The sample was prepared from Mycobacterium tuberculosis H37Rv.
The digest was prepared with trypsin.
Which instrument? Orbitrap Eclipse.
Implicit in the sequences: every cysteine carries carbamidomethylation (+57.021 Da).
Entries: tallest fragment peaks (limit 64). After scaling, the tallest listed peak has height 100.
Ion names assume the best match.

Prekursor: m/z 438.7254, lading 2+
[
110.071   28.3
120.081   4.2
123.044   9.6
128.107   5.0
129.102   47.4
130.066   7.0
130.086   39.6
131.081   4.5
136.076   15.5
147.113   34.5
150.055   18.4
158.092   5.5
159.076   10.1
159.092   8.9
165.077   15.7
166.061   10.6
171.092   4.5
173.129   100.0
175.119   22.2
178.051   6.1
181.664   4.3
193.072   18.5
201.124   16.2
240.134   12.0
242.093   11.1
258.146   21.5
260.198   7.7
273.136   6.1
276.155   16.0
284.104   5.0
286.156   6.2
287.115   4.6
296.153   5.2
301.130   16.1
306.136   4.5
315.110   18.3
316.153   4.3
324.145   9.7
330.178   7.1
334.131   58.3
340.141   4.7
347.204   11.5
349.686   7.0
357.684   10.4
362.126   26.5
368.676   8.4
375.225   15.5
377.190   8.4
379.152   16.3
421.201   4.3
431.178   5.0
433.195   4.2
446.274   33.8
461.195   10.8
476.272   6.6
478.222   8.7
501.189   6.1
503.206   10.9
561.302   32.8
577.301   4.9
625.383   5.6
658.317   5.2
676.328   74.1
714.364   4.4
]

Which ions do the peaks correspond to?
y1 +R = 175.12; y3 +TA = 347.20; y4 +V = 446.27; y5 +D = 561.30; y6 +D = 676.33; b2 +SL = 201.12; b3 +D = 316.15; b4 +D = 431.18; y1-NH3 = 158.09; y3-NH3 = 330.18; y6-H2O = 658.32; a2 = 173.13

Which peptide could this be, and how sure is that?
SLDDVTAR
Reliability: 0.99

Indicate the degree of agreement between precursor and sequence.
The expected m/z is 438.7247, making the error +1.6 ppm.